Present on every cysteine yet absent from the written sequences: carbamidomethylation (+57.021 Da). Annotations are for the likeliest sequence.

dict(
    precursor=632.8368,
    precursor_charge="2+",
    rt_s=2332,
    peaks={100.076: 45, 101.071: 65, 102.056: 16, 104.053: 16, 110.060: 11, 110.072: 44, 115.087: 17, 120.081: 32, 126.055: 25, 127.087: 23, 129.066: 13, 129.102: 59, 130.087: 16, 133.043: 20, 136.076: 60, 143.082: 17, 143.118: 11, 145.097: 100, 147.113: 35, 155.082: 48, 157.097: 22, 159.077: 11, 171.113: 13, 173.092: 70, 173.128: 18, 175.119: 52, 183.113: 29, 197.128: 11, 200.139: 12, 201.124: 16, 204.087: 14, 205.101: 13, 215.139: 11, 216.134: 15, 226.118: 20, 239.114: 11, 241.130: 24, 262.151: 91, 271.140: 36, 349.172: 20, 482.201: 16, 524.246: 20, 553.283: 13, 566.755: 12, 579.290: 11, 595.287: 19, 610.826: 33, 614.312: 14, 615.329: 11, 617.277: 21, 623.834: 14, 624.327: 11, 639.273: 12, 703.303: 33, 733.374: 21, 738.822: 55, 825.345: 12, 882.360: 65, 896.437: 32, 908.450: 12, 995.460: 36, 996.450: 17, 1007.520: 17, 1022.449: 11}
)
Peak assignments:
mz,ion
175.119,y1
579.290,y5
908.450,y8
1007.520,y9
241.130,b2-NH3
623.834,prec-H2O 2+
624.327,prec-NH3 2+
102.056,imm. E
104.053,imm. M
Top hit: TRVSLETAMTR [0.90]
PTMs: none | Molecular formula: C51H93N17O18S | Calculated mass: 1263.6605 Da | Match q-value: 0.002 | Neutral mass: 1263.659 Da

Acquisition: Organism of origin: Giardia lamblia ATCC 50803. Sample conditions: material: trophozoite cells; medium: TYI-S-33; strain: WB-C6; genotype: parental, metronidazole sensitive. Digestion of the proteins employed trypsin. The peptide ions were fragmented by HCD; the mass spectrometer was Q Exactive Plus.